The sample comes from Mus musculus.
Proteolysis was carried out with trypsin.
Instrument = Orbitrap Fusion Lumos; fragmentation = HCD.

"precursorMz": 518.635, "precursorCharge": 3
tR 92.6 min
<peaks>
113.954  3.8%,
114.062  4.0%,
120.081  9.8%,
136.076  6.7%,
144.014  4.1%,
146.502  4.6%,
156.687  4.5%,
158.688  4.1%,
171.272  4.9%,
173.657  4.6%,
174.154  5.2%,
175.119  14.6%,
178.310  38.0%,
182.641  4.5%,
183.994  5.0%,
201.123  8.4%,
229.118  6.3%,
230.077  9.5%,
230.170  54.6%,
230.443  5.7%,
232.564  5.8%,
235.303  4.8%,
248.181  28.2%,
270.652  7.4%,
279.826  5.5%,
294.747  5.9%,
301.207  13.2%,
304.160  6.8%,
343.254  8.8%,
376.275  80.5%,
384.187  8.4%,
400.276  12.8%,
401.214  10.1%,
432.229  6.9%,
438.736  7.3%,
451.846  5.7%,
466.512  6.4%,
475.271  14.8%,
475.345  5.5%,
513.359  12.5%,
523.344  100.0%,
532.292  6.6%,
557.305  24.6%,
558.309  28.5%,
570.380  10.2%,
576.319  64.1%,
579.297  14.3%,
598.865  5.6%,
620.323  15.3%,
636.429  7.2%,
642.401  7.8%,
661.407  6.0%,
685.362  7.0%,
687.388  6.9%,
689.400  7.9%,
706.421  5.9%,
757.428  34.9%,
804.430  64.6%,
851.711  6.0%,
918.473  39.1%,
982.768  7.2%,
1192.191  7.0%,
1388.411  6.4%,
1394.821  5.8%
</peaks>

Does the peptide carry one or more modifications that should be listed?
Yes: a TMT 6/10/11-plex tag on the N-terminus and a TMT 6/10/11-plex tag on K10.

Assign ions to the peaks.
376.275 y1, 523.344 y2, 636.429 y3, 301.207 b1, 475.271 b3, 576.319 b4, 689.400 b5, 804.430 b6, 918.473 b7, 558.309 b4-H2O, 661.407 a5, 201.123 int. LD-CO, 229.118 int. LD, 230.077 int. DN, 120.081 imm F, 230.170 tag ion

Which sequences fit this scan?
(tmt)-ASSTLDNLFK(tmt)
Conf.: near certain

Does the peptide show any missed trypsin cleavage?
None were missed.

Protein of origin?
Protein S100-G (S100g, P97816), residues 46 to 55.